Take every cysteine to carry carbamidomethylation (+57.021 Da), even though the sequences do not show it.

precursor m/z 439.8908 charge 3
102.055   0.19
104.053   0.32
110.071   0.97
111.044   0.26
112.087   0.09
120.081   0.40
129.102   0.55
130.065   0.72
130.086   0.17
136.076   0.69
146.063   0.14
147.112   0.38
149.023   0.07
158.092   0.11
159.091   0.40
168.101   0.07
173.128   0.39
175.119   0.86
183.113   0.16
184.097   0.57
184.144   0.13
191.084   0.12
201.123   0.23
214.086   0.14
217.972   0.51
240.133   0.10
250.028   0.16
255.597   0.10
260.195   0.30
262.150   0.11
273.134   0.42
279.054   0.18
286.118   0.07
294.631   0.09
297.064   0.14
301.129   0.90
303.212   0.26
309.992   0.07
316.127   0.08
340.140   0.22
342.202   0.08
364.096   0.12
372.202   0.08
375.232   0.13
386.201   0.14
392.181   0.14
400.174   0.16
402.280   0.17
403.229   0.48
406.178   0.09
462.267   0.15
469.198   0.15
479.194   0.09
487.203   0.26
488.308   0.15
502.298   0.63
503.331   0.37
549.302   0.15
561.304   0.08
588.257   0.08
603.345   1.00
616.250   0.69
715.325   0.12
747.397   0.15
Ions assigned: {"y4": 603.345, "imm(H)": 110.071, "b2": 301.129, "y1": 175.119, "imm(Y)": 136.076, "b4": 616.250, "y3": 502.298, "y2": 403.229, "a2": 273.134, "imm(W)": 159.091, "int VT-CO": 173.128, "b3": 487.203, "int VT": 201.123, "imm(E)": 102.055, "int VT-H2O": 183.113, "b3-H2O": 469.198, "y2-NH3": 386.201, "b5": 715.325, "y1-NH3": 158.092, "int YWE": 479.194, "imm(R-NH3)": 112.087, "a4": 588.257, "int WE": 316.127}
Likeliest peptide: HYWEVTVK(+100.02)R
Probability correct: 99%
Modified residues: succinylation on K8; Matched intensity: 52%; Backbone bonds with an ion: 7 of 8; Source protein: SPRY domain-containing protein 4 (Spryd4, Q91WK1); Organism: Mus musculus; Measured neutral mass: 1316.651 Da

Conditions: Derived from Mus musculus. Experimental condition: strain: C57BL/6; material: brain tissue; treatment: sham (saline injection); time: 3 days after surgery; extract: succinyllysine-enriched peptides. The proteins underwent trypsin digestion. Mass spectrometer: Q Exactive HF. Fragmentation method: HCD.